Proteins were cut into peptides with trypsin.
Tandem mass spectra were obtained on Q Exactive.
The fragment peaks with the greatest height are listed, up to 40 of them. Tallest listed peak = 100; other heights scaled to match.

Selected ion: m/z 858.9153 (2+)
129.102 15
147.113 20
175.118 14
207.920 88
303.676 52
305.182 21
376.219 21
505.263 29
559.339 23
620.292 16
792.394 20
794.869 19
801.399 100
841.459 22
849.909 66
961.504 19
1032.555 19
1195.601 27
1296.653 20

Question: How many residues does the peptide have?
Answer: 16 amino acid residues.

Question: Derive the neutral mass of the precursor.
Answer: 1715.816 Da, which is the difference m/z − 1.00728 multiplied by 2.

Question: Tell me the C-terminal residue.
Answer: K, lysine.

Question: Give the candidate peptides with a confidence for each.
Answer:
1) DGTFTYAGRKDEASAK - secure

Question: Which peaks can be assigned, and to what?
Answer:
y1	147.113
y3	305.182
y4	376.219
y5	505.263
y6	620.292
y9	961.504
y10	1032.555
y11	1195.601
y12	1296.653
y15++	801.399
y1-H2O	129.102
y15-H2O++	792.394
precursor-H2O++	849.909

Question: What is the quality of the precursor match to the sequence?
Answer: Computed m/z 858.9130, giving +2.7 ppm error.

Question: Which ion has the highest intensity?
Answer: What appears at m/z 801.399 is y15++, namely the last 15 residues (GTFTYAGRKDEASAK), charge 2+.

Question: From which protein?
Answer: sn-glycerol-3-phosphate-binding periplasmic protein UgpB (DPR02_34910, A0AAQ0F5N6, Burkholderia cepacia), residues 250 to 265 (other genes whose proteins hold it: 5).

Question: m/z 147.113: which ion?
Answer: The signal at m/z 147.113 corresponds to y1, namely the last residue (K), charge 1+.